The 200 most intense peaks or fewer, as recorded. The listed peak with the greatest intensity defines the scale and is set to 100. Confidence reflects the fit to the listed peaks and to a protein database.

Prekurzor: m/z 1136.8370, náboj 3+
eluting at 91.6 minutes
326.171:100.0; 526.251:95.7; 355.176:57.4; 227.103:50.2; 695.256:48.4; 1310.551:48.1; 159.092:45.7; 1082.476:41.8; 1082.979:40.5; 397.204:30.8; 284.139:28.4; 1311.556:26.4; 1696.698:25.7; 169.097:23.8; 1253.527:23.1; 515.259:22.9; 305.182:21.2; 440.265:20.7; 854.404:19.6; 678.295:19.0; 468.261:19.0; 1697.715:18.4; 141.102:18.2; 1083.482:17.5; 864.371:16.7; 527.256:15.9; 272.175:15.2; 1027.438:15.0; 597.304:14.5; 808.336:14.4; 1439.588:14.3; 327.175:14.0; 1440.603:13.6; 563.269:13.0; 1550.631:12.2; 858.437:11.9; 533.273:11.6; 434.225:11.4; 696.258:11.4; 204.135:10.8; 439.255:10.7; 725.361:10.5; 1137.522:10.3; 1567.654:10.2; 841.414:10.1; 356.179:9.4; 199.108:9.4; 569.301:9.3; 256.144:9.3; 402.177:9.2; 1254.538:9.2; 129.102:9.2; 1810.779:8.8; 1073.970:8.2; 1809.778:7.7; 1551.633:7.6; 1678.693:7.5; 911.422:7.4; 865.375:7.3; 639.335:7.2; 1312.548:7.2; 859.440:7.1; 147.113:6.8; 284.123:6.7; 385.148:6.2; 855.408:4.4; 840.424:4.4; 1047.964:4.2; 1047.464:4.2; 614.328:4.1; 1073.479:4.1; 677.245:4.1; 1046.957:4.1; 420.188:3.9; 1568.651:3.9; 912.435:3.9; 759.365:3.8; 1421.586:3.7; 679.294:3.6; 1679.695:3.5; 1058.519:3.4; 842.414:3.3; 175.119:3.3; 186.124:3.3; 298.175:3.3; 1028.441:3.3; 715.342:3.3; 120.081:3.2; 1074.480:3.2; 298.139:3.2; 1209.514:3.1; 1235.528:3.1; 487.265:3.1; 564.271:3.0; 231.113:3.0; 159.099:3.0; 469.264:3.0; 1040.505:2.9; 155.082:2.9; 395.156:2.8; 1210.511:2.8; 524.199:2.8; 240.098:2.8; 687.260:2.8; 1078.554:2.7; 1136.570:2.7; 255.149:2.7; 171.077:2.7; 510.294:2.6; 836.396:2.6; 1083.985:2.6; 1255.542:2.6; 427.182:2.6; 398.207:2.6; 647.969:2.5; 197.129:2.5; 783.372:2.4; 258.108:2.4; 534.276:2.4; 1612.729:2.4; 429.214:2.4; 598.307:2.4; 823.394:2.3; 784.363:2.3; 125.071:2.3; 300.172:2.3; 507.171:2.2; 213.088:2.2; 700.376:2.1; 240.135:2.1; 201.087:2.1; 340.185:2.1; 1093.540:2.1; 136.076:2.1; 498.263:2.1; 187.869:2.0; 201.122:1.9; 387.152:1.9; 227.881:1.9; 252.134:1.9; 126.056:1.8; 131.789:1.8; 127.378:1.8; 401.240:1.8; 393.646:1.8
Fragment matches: 147.113 y1, 204.135 y2, 305.182 y3, 434.225 y4, 563.269 y5, 678.295 y6, 864.371 y7, 1027.438 y8, 1253.527 y10, 1310.551 y11, 1439.588 y12, 1567.654 y13, 1696.698 y14, 1809.778 y15, 1046.957 y17²⁺, 1082.476 y18²⁺, 129.102 y1-H2O, 186.124 y2-H2O, 1235.528 y10-H2O, 1421.586 y12-H2O, 1550.631 y13-NH3, 1678.693 y14-H2O, 1073.479 y18-H2O²⁺, 1073.970 y18-NH3²⁺, 258.108 int. DAA, 284.123 int. EGP, 355.176 int. APW, 387.152 int. EQE, 429.214 int. WIE, 468.261 int. APWI, 783.372 int. PWIEQE, 136.076 Imm-Y, 159.092 Imm-W, 356.179 int. APW+i, 469.264 int. APWI+i, 564.271 y5+i, 679.294 y6+i, 865.375 y7+i, 1028.441 y8+i, 1047.464 y17²⁺+i, 1047.964 y17²⁺+2i, 1074.480 y18-NH3²⁺+i, 1082.979 y18²⁺+i, 1083.482 y18²⁺+2i, 1083.985 y18²⁺+3i, 1254.538 y10+i, 1255.542 y10+2i, 1311.556 y11+i, 1440.603 y12+i, 1551.633 y13-NH3+i, 1568.651 y13+i, 1679.695 y14-H2O+i, 1697.715 y14+i, 1810.779 y15+i
Proposed peptide: SDAASQRM[+15.9949]EPRAPWIEQEGPEYWDEETGK (99%)
Modifications: oxidation on M8
Monoisotopic mass: 3407.5001 Da

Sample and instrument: The analysed material came from Homo sapiens. Experimental condition: material: T lymphocyte nuclei; extract: TiO2 phosphopeptide enrichment; silac mix: resting vs IL-2 stimulated 5 min. Fragmentation used: HCD.